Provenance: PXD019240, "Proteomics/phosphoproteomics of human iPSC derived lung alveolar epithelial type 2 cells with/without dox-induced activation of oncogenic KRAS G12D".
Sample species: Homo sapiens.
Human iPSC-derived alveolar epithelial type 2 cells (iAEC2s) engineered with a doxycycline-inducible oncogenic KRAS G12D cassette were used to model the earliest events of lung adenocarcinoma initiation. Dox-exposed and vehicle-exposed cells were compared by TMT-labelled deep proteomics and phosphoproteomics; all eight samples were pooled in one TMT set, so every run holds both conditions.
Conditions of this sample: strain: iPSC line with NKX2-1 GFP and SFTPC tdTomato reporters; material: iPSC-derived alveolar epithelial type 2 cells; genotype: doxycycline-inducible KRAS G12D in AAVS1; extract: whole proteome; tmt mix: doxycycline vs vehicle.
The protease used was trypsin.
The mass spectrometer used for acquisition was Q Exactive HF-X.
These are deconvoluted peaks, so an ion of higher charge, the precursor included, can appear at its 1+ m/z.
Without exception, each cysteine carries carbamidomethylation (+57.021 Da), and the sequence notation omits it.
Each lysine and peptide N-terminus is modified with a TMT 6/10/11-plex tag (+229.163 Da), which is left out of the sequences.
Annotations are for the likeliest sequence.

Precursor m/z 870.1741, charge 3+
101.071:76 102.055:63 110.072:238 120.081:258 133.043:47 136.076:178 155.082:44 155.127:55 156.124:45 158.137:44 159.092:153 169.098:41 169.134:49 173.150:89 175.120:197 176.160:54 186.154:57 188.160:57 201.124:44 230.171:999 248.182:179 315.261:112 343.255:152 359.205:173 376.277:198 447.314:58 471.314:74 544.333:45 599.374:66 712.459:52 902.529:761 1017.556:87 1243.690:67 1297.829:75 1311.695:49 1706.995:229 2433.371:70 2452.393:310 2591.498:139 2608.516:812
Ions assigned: 175.120: y1+; 359.205: y3+; 902.529: y6+; 1017.556: y7+; 1311.695: y9+; 343.255: b1+; 471.314: b2+; 599.374: b3+; 712.459: b4+; 1297.829: b7+; 1706.995: b10+; 315.261: a1+; 2608.516: precursor+; 544.333: int. GKE; 101.071: immonium Q; 102.055: immonium E; 120.081: immonium F; 230.171: intact tag
Possible peptides:
- IQQLVKEFFN[Deamidated]GKEPSR	0.99
Modifications: deamidation on N10
Elemental formula: C111[13C]12H197N26[15N]3O32
Calculated monoisotopic mass: 2607.4993 Da
Precursor error: +0.4 ppm
Share of listed intensity explained: 66%
Bond coverage: 9 of 15
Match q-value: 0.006
Source protein: Endoplasmic reticulum chaperone BiP (HSPA5, P11021)